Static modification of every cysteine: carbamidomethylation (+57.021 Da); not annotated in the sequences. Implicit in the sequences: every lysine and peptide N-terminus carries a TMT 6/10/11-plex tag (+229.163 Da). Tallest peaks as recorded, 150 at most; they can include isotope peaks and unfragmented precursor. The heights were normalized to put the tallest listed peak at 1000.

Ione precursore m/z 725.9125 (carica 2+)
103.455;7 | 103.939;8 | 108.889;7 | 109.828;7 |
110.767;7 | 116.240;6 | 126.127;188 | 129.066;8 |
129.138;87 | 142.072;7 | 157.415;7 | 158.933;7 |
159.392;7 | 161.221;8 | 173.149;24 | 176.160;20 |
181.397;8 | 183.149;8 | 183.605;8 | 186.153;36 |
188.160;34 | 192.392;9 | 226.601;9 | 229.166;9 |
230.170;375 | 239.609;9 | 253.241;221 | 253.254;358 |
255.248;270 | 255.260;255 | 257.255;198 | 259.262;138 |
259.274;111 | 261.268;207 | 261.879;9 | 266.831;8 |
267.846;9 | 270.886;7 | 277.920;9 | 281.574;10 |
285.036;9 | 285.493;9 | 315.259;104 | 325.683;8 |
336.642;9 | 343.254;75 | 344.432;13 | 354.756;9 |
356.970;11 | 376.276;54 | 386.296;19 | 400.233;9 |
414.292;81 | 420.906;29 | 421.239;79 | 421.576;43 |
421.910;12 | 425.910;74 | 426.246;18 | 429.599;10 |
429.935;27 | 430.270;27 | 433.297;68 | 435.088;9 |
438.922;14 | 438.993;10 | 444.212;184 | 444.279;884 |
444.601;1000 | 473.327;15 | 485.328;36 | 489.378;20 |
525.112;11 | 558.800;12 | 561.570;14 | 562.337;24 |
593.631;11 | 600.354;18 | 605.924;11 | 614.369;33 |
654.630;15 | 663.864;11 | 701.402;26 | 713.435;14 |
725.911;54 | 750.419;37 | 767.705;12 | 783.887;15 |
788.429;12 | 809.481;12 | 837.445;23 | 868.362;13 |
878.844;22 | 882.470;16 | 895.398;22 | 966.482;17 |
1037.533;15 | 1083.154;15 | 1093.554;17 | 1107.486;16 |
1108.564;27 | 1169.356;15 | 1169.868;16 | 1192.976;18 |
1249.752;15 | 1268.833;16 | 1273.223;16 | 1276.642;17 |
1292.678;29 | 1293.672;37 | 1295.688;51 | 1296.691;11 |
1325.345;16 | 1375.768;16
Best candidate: LAAESSTEGK
Est. probability: 0.90
Modified residues: only the fixed ones
Formula: C56[13C]8H109N13[15N]2O22
Calculated monoisotopic mass: 1449.8081 Da
Explained intensity: 21%
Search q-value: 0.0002
Taxon: Mytilus galloprovincialis
Marked peaks: 126.127 = tag reporter, 129.138 = tag reporter, 230.170 = cleaved tag, 315.259 = a1, 343.254 = b1, 376.276 = y1, 386.296 = a2, 414.292 = b2, 433.297 = y2, 485.328 = b3, 562.337 = y3, 614.369 = b4, 701.402 = b5, 725.911 = precursor++, 750.419 = y5, 788.429 = b6, 837.445 = y6, 966.482 = y7, 1037.533 = y8, 1108.564 = y9

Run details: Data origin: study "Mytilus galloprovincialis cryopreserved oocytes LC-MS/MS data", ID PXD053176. Sample species: Mytilus galloprovincialis. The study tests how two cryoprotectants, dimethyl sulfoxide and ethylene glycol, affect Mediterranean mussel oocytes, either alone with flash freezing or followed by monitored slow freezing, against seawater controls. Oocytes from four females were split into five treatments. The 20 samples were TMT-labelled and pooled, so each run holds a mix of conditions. Protein extraction, acetone precipitation, TCEP reduction, iodoacetamide alkylation, trypsin digestion, TMT10plex labelling, multiplexing and pre-fractionation into 8 fractions; LC-ESI-MS/MS on an LTQ Orbitrap Elite. Conditions of this sample: material: oocytes; multiplexed conditions: seawater control, DMSO 1.5 M, ethylene glycol 1.5 M, each cryoprotectant with flash freezing or monitored slow freezing; fraction: 3. For digestion, trypsin was used. The mass spectrometer used for acquisition was LTQ Orbitrap Elite.